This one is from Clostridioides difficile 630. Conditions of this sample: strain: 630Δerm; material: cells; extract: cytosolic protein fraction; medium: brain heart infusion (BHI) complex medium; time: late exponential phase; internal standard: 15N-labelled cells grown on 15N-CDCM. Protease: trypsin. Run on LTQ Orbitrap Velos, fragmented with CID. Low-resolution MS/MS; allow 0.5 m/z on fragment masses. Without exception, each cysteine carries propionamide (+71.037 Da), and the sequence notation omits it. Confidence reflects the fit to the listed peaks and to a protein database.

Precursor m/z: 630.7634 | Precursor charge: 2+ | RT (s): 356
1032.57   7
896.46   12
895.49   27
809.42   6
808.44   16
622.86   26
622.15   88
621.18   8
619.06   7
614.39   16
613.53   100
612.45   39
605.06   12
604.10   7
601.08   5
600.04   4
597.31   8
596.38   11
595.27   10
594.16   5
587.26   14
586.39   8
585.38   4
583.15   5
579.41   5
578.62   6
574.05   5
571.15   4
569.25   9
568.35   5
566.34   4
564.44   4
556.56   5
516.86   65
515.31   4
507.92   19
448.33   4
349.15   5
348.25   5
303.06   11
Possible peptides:
#1 NNHSGSSEASDR	0.99
Formula: C46H73N19O23
Calculated mass: 1259.5127 Da
Precursor mass error: -0.3 ppm
Share of listed intensity explained: 43%
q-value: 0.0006
From protein: Penicillin-binding protein 1A (CD630_07810, Q189X7)
Protein positions: 583-594
Taxon: Clostridioides difficile
Order taken from the database: G5-E8, A9-R12
What each peak is:
  348.25 b3-H2O+
  448.33 y4+
  507.92 y10-H2O++
  516.86 y10++
  569.25 a6+
  574.05 y11++
  622.15 p-H2O++
  808.44 y8+
  809.42 y8+ isotope
  895.49 y9+
  896.46 y9+ isotope
  1032.57 y10+